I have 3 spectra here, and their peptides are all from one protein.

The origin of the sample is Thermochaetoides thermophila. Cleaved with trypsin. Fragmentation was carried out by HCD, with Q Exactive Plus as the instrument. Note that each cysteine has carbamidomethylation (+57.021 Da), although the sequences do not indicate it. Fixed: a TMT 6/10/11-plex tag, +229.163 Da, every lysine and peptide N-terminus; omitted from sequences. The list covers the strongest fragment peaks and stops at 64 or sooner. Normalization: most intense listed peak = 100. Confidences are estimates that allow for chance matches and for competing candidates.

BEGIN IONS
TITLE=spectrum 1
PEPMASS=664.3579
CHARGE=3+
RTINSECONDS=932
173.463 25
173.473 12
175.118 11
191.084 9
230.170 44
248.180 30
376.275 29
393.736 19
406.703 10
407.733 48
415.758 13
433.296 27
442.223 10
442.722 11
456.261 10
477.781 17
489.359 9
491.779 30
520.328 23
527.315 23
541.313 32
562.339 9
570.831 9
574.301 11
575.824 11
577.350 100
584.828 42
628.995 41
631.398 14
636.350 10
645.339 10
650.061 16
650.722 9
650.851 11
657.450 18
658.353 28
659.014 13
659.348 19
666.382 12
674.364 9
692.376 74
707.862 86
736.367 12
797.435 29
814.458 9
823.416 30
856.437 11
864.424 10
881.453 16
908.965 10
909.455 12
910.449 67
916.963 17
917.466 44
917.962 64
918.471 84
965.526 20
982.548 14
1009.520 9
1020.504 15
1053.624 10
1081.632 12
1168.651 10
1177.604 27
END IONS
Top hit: LGREEPAVSMDGSGK (confident)
Peak annotations:
  230.170 intact tag
  376.275 y1
  407.733 b5^2
  433.296 y2
  456.261 b6^2
  491.779 b7^2
  520.328 y3
  541.313 b8^2
  575.824 b9-18^2
  577.350 y4
  584.828 b9^2
  658.353 prec-18^3
  674.364 y5-18
  692.376 y5
  707.862 b11^2
  736.367 b12^2
  797.435 b5-17
  814.458 b5
  823.416 y6
  910.449 y7
  965.526 b7-17
  982.548 b7
  1009.520 y8
  1168.651 b9
  1177.604 y10

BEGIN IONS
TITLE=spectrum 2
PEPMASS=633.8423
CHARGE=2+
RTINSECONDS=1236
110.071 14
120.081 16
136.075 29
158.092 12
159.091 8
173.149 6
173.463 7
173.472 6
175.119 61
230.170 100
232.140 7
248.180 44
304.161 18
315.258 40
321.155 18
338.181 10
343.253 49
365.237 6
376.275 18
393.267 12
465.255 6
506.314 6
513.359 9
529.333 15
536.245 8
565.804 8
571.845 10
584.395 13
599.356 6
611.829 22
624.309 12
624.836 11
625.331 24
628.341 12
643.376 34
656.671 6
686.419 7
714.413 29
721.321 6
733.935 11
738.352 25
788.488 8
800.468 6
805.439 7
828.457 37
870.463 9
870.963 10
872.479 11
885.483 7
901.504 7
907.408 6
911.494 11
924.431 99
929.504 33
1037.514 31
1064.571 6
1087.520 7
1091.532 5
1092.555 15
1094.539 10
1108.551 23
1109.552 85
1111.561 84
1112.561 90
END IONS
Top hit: IWNANTYR (confident)
Peak annotations:
  136.075 imm(Y)
  158.092 y1-17
  159.091 imm(W)
  175.119 y1
  230.170 intact tag
  315.258 a1
  321.155 y2-17
  338.181 y2
  343.253 b1
  529.333 b2
  536.245 y4-17
  624.309 y5
  624.836 prec-18^2
  625.331 prec-17^2
  643.376 b3
  686.419 a4
  714.413 b4
  721.321 y6-17
  738.352 y6
  828.457 b5
  901.504 a6
  907.408 y7-17
  911.494 b6-18
  924.431 y7
  929.504 b6

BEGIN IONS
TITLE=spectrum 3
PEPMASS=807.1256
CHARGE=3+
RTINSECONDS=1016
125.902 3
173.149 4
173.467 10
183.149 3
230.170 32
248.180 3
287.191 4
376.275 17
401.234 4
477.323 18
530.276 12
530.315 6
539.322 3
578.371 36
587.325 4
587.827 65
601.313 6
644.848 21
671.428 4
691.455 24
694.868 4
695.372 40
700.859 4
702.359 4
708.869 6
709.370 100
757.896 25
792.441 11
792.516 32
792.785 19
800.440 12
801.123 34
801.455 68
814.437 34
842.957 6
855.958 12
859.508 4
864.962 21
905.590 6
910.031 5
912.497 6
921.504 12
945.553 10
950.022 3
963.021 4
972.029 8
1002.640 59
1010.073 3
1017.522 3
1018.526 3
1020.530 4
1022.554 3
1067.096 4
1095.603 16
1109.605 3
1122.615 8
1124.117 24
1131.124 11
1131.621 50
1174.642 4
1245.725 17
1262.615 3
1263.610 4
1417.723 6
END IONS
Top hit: GNEATKDNEPITLTTK (confident)
Peak annotations:
  230.170 intact tag
  287.191 b1
  376.275 y1
  401.234 b2
  477.323 y2
  530.276 b3
  530.315 b6^2
  578.371 y3
  587.827 b7^2
  601.313 b4
  644.848 b8^2
  691.455 y4
  700.859 b9-17^2
  702.359 b5
  709.370 b9^2
  757.896 b10^2
  801.123 prec-18^3
  801.455 prec-17^3
  814.437 b11^2
  855.958 b12-18^2
  859.508 y11^2
  864.962 b12^2
  905.590 y6
  910.031 y12^2
  912.497 b13-18^2
  921.504 b13^2
  945.553 y13^2
  963.021 b14-18^2
  972.029 b14^2
  1002.640 y7
  1010.073 y14^2
  1022.554 b15^2
  1067.096 y15^2
  1174.642 b7
  1245.725 y9
  1417.723 b9

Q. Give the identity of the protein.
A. Coatomer subunit beta' (CTHT_0037490, G0S7Y9, Chaetomium thermophilum).

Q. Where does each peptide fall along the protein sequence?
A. IWNANTYR (254-261), LGREEPAVSMDGSGK (298-312), GNEATKDNEPITLTTK (328-343).

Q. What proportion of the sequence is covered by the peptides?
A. Of 833 residues, they cover 39 (5%).